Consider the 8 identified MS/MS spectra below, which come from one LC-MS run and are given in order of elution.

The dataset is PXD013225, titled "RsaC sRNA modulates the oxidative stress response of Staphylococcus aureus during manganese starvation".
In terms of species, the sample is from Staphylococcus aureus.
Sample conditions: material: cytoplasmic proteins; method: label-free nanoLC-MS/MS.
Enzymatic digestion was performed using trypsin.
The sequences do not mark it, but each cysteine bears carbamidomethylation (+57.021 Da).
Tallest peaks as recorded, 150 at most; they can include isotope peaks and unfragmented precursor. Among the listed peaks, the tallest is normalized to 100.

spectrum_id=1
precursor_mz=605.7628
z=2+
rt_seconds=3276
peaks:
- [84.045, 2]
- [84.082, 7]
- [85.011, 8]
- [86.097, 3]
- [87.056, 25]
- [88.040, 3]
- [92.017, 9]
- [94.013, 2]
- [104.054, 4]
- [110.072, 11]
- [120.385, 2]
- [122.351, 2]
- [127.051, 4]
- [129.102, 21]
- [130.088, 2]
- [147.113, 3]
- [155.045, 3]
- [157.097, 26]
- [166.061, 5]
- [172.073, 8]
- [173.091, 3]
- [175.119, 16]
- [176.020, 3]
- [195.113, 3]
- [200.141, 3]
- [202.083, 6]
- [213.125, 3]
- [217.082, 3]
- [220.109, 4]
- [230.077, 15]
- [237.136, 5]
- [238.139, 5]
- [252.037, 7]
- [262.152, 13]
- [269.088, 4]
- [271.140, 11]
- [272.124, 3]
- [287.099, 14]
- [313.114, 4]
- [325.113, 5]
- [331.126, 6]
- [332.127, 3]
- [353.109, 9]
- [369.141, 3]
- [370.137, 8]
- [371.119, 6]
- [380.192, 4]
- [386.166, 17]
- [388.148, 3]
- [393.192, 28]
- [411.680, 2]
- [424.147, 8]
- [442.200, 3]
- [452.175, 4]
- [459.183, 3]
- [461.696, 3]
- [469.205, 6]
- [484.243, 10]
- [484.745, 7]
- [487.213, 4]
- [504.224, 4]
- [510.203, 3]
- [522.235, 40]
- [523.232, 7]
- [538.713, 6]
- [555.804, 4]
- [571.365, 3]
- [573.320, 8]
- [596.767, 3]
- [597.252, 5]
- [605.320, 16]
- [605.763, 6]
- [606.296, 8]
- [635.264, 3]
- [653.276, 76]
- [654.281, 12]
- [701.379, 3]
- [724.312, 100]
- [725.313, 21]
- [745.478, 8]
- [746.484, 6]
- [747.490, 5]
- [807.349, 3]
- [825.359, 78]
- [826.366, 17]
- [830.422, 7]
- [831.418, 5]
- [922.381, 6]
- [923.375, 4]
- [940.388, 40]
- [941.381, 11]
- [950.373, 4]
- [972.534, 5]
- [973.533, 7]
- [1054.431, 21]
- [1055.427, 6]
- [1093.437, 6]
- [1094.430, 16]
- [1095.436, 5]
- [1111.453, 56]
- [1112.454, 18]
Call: VGNDTAMEMSR
Confidence: 99%
Competing matches: none found
Identified fragments: 724.312 y6+, 825.359 y7+, 653.276 y5+, 1111.453 y10+, 522.235 y4+, 940.388 y8+, 393.192 y3+, 157.097 b2+, 87.056 immonium N, 725.313 y6+ iso1, 129.102 a2+, 1054.431 y9+, 1112.454 y10+ iso1, 826.366 y7+ iso1, 386.166 b4+, 1094.430 y10-NH3+, 175.119 y1+, 230.077 internal-ND, 287.099 internal-GND, 262.152 y2+, 654.281 y5+ iso1, 271.140 b3+, 172.073 internal-GN, 1055.427 y9+ iso1, 922.381 y8-H2O+, 1093.437 y10-H2O+, 202.083 internal-ND-CO, 331.126 internal-NDT, 605.763 precursor++, 469.205 b5-H2O+, 597.252 precursor-NH3++, 1095.436 y10-NH3+ iso1, 487.213 b5+, 104.054 immonium M, 504.224 y4-H2O+, 313.114 internal-NDT-H2O, 807.349 y7-H2O+, 388.148 internal-GNDT, 635.264 y5-H2O+, 88.040 immonium D, 461.696 y8-H2O++, 173.091 internal-TA, 369.141 b4-NH3+, 332.127 internal-AME, 217.082 internal-DT, 84.045 immonium E-H2O

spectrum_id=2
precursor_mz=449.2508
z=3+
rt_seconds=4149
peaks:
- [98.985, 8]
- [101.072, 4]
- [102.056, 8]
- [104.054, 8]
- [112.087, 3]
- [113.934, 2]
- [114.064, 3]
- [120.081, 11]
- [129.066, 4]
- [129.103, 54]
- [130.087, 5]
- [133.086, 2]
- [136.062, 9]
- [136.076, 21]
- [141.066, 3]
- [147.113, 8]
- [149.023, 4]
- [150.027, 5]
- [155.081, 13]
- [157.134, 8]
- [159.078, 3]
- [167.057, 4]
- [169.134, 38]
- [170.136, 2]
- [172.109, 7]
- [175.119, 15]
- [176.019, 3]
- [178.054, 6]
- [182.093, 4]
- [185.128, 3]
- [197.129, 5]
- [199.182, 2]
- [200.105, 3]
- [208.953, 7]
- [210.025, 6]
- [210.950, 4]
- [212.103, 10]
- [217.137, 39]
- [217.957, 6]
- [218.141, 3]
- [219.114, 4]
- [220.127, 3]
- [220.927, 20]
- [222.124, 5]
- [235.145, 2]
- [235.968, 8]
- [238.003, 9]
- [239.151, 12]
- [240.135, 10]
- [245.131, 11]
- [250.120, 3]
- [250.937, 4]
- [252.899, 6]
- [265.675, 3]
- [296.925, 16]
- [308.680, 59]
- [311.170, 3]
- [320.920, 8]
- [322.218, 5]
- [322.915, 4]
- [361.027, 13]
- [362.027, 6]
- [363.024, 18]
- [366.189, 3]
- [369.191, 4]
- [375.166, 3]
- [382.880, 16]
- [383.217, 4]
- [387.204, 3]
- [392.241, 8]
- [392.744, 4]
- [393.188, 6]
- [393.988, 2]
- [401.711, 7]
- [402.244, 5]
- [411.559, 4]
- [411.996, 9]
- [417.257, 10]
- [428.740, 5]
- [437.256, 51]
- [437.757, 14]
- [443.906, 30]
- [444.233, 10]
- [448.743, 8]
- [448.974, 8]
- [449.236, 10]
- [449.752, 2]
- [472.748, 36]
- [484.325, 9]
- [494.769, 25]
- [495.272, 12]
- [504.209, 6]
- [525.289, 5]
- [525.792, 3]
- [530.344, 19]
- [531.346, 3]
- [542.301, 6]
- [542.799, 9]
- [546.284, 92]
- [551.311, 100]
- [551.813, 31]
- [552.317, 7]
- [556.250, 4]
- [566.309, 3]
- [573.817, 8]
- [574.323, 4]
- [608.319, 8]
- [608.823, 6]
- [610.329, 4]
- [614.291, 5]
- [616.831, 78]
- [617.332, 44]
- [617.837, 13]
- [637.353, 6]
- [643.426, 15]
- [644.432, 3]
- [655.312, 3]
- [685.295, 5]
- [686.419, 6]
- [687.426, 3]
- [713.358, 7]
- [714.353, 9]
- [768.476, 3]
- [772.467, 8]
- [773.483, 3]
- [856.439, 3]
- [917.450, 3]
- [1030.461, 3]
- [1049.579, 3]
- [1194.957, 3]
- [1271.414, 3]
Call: IMLDGKRGTAQR
Confidence: 90%
Competing matches: none found
Identified fragments: 551.311 y10++, 616.831 y11++, 437.256 y8++, 617.332 y11++ iso1, 217.137 a2+, 551.813 y10++ iso1, 494.769 y9++, 175.119 y1+, 437.757 y8++ iso1, 617.837 y11++ iso2, 495.272 y9++ iso1, 245.131 b2+, 542.799 y10-NH3++, 104.054 immonium M, 608.319 y11-NH3++, 552.317 y10++ iso2, 542.301 y10-H2O++, 608.823 y11-NH3++ iso1, 428.740 y8-NH3++, 411.559 y11+++, 101.072 immonium Q, 112.087 immonium R-NH3, 218.141 a2+ iso1

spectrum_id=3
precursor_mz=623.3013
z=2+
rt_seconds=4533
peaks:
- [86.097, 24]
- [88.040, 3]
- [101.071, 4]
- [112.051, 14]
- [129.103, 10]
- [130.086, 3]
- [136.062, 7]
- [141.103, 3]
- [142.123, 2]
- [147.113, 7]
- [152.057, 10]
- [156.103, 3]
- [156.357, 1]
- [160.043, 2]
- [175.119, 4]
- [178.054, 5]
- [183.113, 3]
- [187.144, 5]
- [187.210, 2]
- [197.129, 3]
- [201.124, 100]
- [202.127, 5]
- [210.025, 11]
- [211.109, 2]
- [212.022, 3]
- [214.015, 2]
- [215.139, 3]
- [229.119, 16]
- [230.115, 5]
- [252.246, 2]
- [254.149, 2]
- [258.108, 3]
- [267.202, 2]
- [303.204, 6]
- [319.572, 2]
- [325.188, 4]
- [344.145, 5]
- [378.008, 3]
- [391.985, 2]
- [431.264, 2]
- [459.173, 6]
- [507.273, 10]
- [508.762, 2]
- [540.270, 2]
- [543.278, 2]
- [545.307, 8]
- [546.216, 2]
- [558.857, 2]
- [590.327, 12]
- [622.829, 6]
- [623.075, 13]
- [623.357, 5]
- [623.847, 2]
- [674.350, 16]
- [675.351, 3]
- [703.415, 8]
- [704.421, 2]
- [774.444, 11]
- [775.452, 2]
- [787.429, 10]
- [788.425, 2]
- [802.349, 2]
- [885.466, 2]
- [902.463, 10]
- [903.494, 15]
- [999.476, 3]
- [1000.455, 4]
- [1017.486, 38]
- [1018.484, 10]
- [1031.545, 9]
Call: DIDDLENQGVK
Confidence: 99%
Competing matches: none found
Identified fragments: 201.124 a2+, 1017.486 y9+, 86.097 immonium L/I, 229.119 b2+, 674.350 y6+, 902.463 y8+, 1018.484 y9+ iso1, 787.429 y7+, 129.103 y1-H2O+, 545.307 y5+, 147.113 y1+, 303.204 y3+, 459.173 b4+, 344.145 b3+, 202.127 a2+ iso1, 101.071 immonium Q, 1000.455 y9-NH3+, 675.351 y6+ iso1, 999.476 y9-H2O+, 88.040 a1+, 130.086 y1-NH3+, 788.425 y7+ iso1, 431.264 y4+, 211.109 b2-H2O+
Another precursor seems to contribute: ITQEAISNTLR/2 at m/z 623.34, with 175.119 y1+, 215.139 b2+, 543.278 b5+, 590.327 y5+, 703.415 y6+, 774.444 y7+, 903.494 y8+, 1031.545 y9+

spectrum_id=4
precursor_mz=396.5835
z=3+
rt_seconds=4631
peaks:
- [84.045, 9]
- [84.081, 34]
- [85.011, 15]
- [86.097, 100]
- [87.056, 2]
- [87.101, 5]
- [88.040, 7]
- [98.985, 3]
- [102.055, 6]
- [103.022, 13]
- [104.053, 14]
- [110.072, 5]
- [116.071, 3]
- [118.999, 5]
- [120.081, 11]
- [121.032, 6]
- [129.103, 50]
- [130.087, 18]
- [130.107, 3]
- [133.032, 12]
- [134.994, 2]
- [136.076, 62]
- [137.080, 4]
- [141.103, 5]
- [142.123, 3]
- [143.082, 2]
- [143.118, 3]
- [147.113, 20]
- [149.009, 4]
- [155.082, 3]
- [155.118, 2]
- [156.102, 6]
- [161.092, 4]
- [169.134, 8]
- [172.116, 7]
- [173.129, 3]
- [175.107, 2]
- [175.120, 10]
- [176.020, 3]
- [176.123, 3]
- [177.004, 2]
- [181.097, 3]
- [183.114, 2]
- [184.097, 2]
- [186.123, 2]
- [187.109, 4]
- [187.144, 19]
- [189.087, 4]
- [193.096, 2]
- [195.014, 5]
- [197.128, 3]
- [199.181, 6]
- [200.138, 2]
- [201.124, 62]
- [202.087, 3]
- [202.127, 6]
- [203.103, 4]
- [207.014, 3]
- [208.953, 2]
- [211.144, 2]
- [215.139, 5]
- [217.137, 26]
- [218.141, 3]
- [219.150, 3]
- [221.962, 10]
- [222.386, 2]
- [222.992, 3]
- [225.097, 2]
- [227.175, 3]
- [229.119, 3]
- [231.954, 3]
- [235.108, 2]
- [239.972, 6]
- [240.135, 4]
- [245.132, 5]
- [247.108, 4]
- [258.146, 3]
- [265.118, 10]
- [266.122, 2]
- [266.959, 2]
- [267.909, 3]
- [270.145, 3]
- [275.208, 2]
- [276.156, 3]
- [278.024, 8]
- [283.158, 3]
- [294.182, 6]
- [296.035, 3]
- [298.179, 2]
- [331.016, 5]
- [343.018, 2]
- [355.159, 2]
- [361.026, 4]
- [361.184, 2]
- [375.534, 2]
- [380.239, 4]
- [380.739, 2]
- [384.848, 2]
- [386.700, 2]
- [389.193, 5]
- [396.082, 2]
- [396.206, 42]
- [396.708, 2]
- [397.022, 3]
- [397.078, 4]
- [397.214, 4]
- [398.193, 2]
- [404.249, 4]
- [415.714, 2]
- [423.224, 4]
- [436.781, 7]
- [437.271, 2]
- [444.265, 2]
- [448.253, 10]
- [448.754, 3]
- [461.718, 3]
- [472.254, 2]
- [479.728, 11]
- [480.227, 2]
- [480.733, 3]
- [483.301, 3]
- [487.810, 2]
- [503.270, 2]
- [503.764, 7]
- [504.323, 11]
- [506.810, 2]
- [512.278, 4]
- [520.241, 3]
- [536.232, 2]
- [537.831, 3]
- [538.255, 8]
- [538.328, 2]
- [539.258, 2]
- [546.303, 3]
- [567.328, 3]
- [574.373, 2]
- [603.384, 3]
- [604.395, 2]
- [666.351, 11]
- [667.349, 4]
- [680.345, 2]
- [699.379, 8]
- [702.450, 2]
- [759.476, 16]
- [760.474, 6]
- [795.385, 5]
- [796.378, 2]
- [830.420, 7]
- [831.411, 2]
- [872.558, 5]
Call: ITTIGGIKGTVK
Confidence: 99%
Competing matches: none found
Identified fragments: 86.097 immonium L/I, 129.103 y1-H2O+, 84.081 immonium K-NH3, 147.113 y1+, 187.144 a2+, 130.087 y1-NH3+, 759.476 y8+, 436.781 y9++, 760.474 y8+ iso1, 87.101 immonium L/I iso1, 872.558 y9+, 215.139 b2+, 380.239 y8++, 240.135 internal-GTV-H2O, 404.249 y4+, 197.128 b2-H2O+, 130.107 y1-H2O+ iso1, 258.146 internal-GTV, 537.831 y11++, 702.450 y7+, 538.328 y11++ iso1, 298.179 b3-H2O+, 380.739 y8++ iso1
Another precursor seems to contribute: DIYEKDFEK/3 at m/z 396.19, with 229.119 b2+, 276.156 y2+, 423.224 y3+, 538.255 y4+, 666.351 y5+, 795.385 y6+

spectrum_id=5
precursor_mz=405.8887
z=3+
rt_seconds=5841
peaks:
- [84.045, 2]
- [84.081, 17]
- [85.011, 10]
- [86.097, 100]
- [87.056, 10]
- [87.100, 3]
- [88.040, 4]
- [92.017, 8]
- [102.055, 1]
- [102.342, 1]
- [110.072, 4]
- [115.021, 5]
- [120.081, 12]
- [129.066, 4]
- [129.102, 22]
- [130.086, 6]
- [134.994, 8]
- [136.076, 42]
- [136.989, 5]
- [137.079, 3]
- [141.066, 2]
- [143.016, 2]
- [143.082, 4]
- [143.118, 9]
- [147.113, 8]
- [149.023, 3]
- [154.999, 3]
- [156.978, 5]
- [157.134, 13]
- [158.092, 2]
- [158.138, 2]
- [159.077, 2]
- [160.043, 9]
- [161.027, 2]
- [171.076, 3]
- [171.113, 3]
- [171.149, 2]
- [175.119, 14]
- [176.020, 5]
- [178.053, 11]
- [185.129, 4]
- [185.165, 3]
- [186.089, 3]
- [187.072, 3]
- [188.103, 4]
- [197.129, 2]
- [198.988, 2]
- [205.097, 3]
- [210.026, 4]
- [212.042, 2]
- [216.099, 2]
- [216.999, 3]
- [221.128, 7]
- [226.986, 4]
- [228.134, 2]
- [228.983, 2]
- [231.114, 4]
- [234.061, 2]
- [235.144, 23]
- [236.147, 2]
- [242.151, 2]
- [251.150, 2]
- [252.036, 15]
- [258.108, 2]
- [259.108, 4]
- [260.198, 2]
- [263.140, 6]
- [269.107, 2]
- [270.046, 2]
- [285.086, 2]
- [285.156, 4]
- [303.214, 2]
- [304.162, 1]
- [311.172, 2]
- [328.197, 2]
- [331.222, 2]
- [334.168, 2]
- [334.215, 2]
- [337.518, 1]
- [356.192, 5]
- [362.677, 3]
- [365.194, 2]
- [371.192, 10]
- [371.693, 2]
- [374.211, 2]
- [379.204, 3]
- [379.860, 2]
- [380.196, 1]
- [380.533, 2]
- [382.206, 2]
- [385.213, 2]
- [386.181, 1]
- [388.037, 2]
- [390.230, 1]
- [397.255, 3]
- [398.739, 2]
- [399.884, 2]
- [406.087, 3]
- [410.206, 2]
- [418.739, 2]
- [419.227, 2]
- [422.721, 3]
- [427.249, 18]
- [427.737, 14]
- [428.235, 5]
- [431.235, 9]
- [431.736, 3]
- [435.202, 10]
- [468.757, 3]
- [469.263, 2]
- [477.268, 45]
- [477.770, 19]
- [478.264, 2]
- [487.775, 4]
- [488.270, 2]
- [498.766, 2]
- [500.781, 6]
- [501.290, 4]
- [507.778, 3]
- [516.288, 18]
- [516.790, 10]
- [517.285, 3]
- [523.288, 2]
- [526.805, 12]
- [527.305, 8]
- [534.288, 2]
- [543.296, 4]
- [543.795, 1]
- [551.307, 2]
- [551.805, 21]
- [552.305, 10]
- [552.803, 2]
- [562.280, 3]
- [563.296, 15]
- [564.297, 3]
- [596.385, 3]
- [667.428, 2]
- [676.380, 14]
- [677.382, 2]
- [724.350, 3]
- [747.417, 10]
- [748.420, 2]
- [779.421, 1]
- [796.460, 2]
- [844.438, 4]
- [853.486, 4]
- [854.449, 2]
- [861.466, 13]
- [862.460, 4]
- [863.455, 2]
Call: NTFGEAAKHLK
Confidence: 99%
Competing matches: none found
Identified fragments: 86.097 immonium L/I, 129.102 y1-H2O+, 427.249 y8++, 84.081 immonium K-NH3, 120.081 immonium F, 87.056 a1+, 147.113 y1+, 500.781 y9++, 130.086 y1-NH3+, 110.072 immonium H, 188.103 a2+, 853.486 y8+, 87.100 immonium L/I iso1, 596.385 y5+, 397.255 y3+, 334.215 y6++, 260.198 y2+, 667.428 y6+, 399.884 precursor-H2O+++, 258.108 internal-GEA, 551.307 y10++, 216.099 b2+, 418.739 y8-NH3++, 398.739 y7++, 84.045 immonium E-H2O, 796.460 y7+, 410.206 b8++, 390.230 y7-NH3++, 102.055 immonium E
Another precursor seems to contribute: IAGLNAIKMER/3 at m/z 405.90, with 175.119 y1+, 185.129 b2+, 242.151 b3+, 304.162 y2+, 435.202 y3+, 563.296 y4+, 676.380 y5+, 747.417 y6+, 861.466 y7+

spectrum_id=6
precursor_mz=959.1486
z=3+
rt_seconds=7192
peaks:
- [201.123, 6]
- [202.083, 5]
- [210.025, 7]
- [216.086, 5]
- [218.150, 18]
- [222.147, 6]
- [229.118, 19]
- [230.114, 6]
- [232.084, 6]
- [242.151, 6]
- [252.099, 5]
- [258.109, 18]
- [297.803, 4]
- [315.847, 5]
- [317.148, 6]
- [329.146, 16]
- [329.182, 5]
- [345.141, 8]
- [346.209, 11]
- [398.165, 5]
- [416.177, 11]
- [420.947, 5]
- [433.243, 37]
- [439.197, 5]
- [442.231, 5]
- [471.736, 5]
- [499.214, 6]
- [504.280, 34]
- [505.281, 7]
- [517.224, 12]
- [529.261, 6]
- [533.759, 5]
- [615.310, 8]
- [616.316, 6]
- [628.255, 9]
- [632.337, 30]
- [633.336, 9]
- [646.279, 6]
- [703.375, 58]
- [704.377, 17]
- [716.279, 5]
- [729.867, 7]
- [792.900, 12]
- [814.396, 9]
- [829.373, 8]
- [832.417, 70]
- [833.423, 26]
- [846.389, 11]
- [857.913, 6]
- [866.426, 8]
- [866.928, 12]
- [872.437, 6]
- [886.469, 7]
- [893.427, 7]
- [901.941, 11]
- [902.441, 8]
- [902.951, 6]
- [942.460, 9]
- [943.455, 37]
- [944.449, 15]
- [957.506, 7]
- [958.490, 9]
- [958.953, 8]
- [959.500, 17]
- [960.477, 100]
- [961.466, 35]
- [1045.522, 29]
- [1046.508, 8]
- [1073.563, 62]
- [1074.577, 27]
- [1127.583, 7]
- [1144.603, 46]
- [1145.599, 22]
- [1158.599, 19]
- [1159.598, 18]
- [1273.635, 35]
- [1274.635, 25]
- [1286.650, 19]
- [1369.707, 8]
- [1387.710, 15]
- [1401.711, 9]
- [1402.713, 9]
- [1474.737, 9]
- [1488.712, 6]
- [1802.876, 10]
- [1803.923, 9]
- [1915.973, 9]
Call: IDSNSESLKAIQTSQEAIQEAQASQAK
Confidence: 99%
Competing matches: none found
Identified fragments: 832.417 y8+, 1073.563 y10+, 703.375 y7+, 1144.603 y11+, 943.455 y9-NH3+, 433.243 y4+, 1273.635 y12+, 504.280 y5+, 632.337 y6+, 1045.522 b10+, 833.423 y8+ iso1, 1274.635 y12+ iso1, 1145.599 y11+ iso1, 1286.650 b12+, 1158.599 b11+, 229.118 b2+, 218.150 y2+, 1159.598 b11+ iso1, 258.109 internal-QE, 704.377 y7+ iso1, 329.146 internal-QEA, 1387.710 b13+, 866.928 b16++ iso1, 517.224 b5+, 792.900 b15-H2O++, 346.209 y3+, 901.941 b17++, 846.389 b8+, 416.177 internal-SQEA, 1802.876 b17+, 942.460 y9-H2O+, 814.396 y8-H2O+, 1401.711 y13+, 628.255 b6-H2O+, 1915.973 b18+, 633.336 y6+ iso1, 1474.737 b14+, 1402.713 y13+ iso1, 902.441 b17++ iso1, 345.141 internal-SQE, 615.310 y6-NH3+, 829.373 b8-NH3+, 866.426 b16++, 1369.707 b13-H2O+, 1127.583 y11-NH3+, 505.281 y5+ iso1, 893.427 b17-NH3++, 242.151 internal-IQ, 1488.712 y14+, 857.913 b16-NH3++, 499.214 b5-H2O+, 317.148 internal-QTS, 616.316 y6-NH3+ iso1, 201.123 a2+, 646.279 b6+, 230.114 internal-QT, 716.279 b7-NH3+, 442.231 internal-QEAI, 471.736 y9-H2O++, 329.182 y3-NH3+, 202.083 internal-SN

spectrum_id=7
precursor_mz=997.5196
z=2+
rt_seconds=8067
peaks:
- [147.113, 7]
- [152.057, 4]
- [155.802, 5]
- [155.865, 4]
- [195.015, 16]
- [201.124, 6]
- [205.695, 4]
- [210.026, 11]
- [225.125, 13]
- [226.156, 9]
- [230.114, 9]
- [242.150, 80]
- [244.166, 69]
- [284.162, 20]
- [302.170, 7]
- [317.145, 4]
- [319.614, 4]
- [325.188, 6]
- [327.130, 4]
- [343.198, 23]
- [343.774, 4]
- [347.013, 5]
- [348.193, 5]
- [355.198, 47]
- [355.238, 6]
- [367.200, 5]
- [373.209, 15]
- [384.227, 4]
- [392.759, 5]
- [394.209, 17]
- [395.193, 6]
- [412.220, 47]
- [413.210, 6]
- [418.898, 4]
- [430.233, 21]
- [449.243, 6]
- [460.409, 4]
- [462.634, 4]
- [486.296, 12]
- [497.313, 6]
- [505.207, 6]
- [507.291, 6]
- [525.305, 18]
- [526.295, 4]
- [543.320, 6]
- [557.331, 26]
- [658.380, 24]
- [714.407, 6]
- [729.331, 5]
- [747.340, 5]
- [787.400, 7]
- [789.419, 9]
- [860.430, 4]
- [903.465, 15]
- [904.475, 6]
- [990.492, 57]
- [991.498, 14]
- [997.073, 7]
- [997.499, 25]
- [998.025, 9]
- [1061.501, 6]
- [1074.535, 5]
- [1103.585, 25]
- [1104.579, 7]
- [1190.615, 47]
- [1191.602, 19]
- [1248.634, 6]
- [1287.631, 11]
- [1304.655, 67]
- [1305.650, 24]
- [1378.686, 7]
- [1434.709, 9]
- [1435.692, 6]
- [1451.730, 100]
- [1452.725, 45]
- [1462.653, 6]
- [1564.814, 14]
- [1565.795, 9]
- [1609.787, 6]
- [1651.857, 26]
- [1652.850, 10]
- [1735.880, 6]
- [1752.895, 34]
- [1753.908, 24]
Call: IQTSIFNSISNMTAIEPK
Confidence: 99%
Competing matches: none found
Identified fragments: 1451.730 y13+, 242.150 b2+, 244.166 y2+, 1304.655 y12+, 990.492 y9+, 355.198 y3-H2O+, 1190.615 y11+, 412.220 b4-H2O+, 1452.725 y13+ iso1, 1752.895 y16+, 1651.857 y15+, 557.331 y5+, 1103.585 y10+, 1305.650 y12+ iso1, 658.380 y6+, 1753.908 y16+ iso1, 343.198 b3+, 430.233 b4+, 284.162 internal-TSI-H2O, 525.305 b5-H2O+, 373.209 y3+, 903.465 y8+, 991.498 y9+ iso1, 1564.814 y14+, 225.125 b2-NH3+, 486.296 y4+, 1287.631 y12-NH3+, 1652.850 y15+ iso1, 789.419 y7+, 230.114 internal-QT, 226.156 y2-H2O+, 1434.709 y13-NH3+, 302.170 internal-TSI, 1104.579 y10+ iso1, 147.113 y1+, 787.400 b7-NH3+, 449.243 internal-TSIF, 413.210 b4-NH3+, 543.320 b5+, 904.475 y8+ iso1, 325.188 b3-H2O+, 1735.880 y16-NH3+, 201.124 internal-SI, 348.193 internal-SIF, 526.295 b5-NH3+, 317.145 internal-QTS

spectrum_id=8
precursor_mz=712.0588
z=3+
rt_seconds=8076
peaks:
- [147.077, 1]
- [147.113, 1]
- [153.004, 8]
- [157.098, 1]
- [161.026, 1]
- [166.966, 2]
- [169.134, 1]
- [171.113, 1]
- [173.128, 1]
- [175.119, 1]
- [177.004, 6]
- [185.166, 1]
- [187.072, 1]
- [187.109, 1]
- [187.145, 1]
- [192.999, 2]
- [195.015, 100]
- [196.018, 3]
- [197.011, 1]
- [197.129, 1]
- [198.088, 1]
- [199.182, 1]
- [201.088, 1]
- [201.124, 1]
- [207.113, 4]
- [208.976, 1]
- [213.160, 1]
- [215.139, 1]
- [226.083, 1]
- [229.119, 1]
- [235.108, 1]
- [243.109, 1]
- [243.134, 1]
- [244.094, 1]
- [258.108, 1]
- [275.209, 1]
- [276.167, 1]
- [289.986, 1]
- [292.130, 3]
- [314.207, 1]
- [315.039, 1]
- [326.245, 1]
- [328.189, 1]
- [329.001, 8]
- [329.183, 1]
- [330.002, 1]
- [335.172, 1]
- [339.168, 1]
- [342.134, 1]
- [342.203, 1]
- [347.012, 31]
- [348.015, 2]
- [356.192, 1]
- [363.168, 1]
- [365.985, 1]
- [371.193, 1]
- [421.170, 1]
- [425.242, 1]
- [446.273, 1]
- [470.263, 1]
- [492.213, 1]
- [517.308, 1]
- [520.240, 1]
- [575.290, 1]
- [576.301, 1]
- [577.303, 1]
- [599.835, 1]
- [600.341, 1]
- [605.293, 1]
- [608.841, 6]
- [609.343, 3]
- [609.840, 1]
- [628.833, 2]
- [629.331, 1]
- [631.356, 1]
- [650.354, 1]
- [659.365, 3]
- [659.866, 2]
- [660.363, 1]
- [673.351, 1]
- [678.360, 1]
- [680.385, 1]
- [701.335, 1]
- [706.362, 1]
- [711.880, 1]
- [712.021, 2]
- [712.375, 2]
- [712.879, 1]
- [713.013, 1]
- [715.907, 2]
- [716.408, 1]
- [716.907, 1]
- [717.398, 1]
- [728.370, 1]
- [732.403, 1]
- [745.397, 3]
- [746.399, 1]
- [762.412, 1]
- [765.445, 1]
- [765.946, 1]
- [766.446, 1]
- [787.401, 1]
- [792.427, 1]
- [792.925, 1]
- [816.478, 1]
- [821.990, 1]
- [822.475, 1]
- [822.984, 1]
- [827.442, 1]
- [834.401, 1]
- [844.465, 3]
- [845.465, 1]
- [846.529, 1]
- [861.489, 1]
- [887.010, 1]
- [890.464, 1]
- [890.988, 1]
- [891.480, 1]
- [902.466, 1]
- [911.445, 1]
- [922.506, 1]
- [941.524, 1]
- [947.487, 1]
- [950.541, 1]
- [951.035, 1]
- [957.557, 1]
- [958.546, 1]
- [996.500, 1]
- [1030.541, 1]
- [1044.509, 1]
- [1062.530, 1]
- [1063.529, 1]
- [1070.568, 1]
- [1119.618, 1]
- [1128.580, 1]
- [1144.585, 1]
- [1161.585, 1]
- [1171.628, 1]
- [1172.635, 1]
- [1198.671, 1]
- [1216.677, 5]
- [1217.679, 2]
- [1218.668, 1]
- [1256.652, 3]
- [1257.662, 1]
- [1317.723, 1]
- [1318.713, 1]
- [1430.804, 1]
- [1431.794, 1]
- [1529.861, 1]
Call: AYGAELVLTPGSEAMKGAIKK
Confidence: 90%
Competing matches: none found
Identified fragments: 608.841 y12++, 1216.677 y12+, 207.113 a2+, 609.343 y12++ iso1, 659.365 y13++, 292.130 b3+, 1217.679 y12+ iso1, 659.866 y13++ iso1, 715.907 y14++, 957.557 y9-H2O+, 950.541 y19++, 765.445 y15++, 235.108 b2+, 1317.723 y13+, 609.840 y12++ iso2, 716.408 y14++ iso1, 1430.804 y14+, 147.113 y1+, 765.946 y15++ iso1, 1119.618 y11+, 492.213 b5+, 951.035 y19++ iso1, 363.168 b4+, 599.835 y12-H2O++, 605.293 b6+, 650.354 y13-H2O++, 766.446 y15++ iso2, 660.363 y13++ iso2, 821.990 y16++, 275.209 y2+, 846.529 y8+, 941.524 y19-H2O++, 600.341 y12-H2O++ iso1, 958.546 y9-NH3+, 716.907 y14++ iso2, 1198.671 y12-H2O+, 577.303 a6+, 335.172 a4+